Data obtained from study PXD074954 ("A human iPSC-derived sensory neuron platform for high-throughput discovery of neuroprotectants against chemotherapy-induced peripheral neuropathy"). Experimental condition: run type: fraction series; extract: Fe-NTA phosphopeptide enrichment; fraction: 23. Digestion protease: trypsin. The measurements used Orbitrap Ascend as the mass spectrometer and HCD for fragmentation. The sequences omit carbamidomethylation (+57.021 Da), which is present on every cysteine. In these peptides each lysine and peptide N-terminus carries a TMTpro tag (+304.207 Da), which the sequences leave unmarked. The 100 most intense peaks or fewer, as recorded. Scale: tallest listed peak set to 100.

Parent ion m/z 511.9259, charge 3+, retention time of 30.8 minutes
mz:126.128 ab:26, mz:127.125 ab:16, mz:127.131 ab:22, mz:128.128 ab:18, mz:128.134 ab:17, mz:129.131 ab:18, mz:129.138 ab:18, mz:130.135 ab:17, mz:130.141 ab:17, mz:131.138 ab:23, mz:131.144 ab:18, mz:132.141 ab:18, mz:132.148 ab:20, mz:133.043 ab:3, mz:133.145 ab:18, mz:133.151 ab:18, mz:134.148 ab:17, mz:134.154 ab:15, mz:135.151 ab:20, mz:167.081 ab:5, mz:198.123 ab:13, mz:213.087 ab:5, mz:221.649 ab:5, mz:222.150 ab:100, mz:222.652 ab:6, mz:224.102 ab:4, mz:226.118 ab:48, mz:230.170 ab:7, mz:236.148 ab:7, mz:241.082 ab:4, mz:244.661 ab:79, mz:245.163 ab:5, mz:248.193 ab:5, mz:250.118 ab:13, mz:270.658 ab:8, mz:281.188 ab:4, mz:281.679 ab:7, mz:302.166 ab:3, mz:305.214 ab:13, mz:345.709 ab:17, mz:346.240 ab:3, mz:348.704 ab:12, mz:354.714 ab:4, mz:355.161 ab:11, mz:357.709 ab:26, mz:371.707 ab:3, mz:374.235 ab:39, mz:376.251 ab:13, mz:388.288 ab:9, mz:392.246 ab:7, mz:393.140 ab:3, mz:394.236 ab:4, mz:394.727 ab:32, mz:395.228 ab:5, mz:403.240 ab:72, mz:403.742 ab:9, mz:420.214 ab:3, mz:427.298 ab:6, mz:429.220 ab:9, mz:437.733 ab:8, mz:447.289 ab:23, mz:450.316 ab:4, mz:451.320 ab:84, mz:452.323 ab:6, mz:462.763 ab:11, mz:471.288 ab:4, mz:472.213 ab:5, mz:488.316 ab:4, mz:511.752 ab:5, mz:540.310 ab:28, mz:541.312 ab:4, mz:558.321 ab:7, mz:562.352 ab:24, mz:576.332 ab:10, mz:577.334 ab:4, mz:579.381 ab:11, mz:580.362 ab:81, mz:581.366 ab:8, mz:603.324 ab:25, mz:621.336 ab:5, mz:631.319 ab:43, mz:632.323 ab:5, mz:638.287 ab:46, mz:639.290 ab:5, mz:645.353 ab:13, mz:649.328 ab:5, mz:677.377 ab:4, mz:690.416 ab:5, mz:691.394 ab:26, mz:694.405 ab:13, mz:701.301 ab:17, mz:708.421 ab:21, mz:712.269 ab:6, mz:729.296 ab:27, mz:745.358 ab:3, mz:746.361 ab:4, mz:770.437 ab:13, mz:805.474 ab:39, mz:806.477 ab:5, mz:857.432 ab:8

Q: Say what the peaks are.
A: y1 +K (451.320), y2 +E (580.362), y3 +Q (708.421), y3^2 (354.714), y4 +P (805.474), y4^2 (403.240), b1 +S[+79.9663] (472.213), b3 +PC (729.296), y2-H2O (562.352), y2-H2O^2 (281.679), y3-H2O (690.416), y3-NH3 (691.394), y3-H2O^2 (345.709), y4-H2O^2 (394.236), y4-NH3^2 (394.727), b2-H3PO4 (471.288), b3-H3PO4 (631.319), a3 (701.301), internal-PQE (355.161), imm(C(cam)) (133.043), intact tag (305.214), reporter ion (126.128), reporter ion (127.125), reporter ion (127.131), reporter ion (128.128), reporter ion (128.134), reporter ion (129.131), reporter ion (129.138), reporter ion (130.135), reporter ion (130.141), reporter ion (131.138), reporter ion (131.144), reporter ion (132.141), reporter ion (132.148), reporter ion (133.145), reporter ion (133.151), reporter ion (134.148), reporter ion (134.154), reporter ion (135.151), y4-NH3^2 13C (395.228), y4^2 13C (403.742), y1 13C (452.323), y2 13C (581.366), b3-H3PO4 13C (632.323), y4 13C (806.477)

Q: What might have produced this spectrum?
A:
  S[+79.9663]PCPQEK | 0.99

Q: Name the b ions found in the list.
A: b1 and b3.